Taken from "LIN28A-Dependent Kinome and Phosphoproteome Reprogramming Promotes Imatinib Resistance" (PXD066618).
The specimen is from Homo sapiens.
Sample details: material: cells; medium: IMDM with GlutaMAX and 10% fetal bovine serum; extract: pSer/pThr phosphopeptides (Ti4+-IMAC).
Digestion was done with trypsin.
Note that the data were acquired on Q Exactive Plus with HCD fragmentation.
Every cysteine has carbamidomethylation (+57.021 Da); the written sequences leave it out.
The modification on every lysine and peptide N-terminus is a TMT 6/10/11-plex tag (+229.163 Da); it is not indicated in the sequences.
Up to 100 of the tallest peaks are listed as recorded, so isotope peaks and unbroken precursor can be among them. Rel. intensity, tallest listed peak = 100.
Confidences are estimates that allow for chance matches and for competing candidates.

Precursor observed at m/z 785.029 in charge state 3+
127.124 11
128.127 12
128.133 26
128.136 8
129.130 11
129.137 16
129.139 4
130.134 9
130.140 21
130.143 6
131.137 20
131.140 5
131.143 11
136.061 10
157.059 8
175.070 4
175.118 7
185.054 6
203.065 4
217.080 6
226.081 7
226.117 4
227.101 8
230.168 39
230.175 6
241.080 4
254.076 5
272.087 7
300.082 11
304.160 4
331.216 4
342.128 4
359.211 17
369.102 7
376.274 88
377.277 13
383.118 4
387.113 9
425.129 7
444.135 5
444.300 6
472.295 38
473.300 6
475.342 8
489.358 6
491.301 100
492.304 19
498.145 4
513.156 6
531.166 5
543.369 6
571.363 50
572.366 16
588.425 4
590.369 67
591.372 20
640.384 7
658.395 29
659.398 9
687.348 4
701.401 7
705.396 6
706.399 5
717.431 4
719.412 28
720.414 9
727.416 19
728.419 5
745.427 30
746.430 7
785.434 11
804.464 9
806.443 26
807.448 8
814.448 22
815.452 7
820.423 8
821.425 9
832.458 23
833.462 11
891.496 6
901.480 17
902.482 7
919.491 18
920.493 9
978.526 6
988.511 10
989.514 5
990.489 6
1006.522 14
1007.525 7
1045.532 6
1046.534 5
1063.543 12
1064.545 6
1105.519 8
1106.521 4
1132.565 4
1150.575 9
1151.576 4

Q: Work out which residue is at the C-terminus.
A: Lysine, written K.

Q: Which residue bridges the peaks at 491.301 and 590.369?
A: The gap equals 99.068 and corresponds to valine (V), which has a residue mass of 99.068.

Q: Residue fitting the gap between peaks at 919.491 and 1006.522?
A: The distance between the peaks is 87.031, which fits the residue mass of serine (S), 87.032.

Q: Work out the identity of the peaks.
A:
* 376.27 = y1 +K
* 491.30 = y2 +D
* 590.37 = y3 +V
* 719.41 = y4 +E
* 806.44 = y5 +S
* 359.21 = b1 +E
* 472.30 = b2 +L
* 571.36 = b3 +V
* 658.40 = b4 +S
* 745.43 = b5 +S
* 832.46 = b6 +S
* 919.49 = b7 +S
* 1006.52 = b8 +S
* 1063.54 = b9 +G
* 1150.58 = b10 +S
* 701.40 = y4-H2O
* 990.49 = y7-H3PO4
* 1105.52 = y8-H3PO4
* 640.38 = b4-H2O
* 727.42 = b5-H2O
* 814.45 = b6-H2O
* 901.48 = b7-H2O
* 988.51 = b8-H2O
* 1045.53 = b9-H2O
* 1132.57 = b10-H2O
* 331.22 = a1
* 444.30 = a2
* 543.37 = a3
* 717.43 = a5
* 804.46 = a6
* 891.50 = a7
* 978.53 = a8
* 157.06 = int SS-H2O
* 175.07 = int SS
* 185.05 = int SD-H2O
* 203.07 = int SD
* 217.08 = int SE
* 230.17 = intact tag
* 127.12 = reporter ion
* 128.13 = reporter ion
* 128.13 = reporter ion
* 128.14 = reporter ion
* 129.13 = reporter ion
* 129.14 = reporter ion
* 129.14 = reporter ion
* 130.13 = reporter ion
* 130.14 = reporter ion
* 130.14 = reporter ion
* 131.14 = reporter ion
* 131.14 = reporter ion
* 131.14 = reporter ion
* 377.28 = y1 iso1
* 473.30 = b2 iso1
* 492.30 = y2 iso1
* 572.37 = b3 iso1
* 591.37 = y3 iso1
* 659.40 = b4 iso1
* 720.41 = y4 iso1
* 728.42 = b5-H2O iso1
* 746.43 = b5 iso1
* 807.45 = y5 iso1
* 815.45 = b6-H2O iso1
* 833.46 = b6 iso1
* 902.48 = b7-H2O iso1
* 920.49 = b7 iso1
* 989.51 = b8-H2O iso1
* 1007.53 = b8 iso1
* 1046.53 = b9-H2O iso1
* 1064.55 = b9 iso1
* 1106.52 = y8-H3PO4 iso1
* 1151.58 = b10 iso1

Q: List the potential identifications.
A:
* ELVSSSSSGSDS(+79.97)DSEVDK, probability 99%

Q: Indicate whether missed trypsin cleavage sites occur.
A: It has none.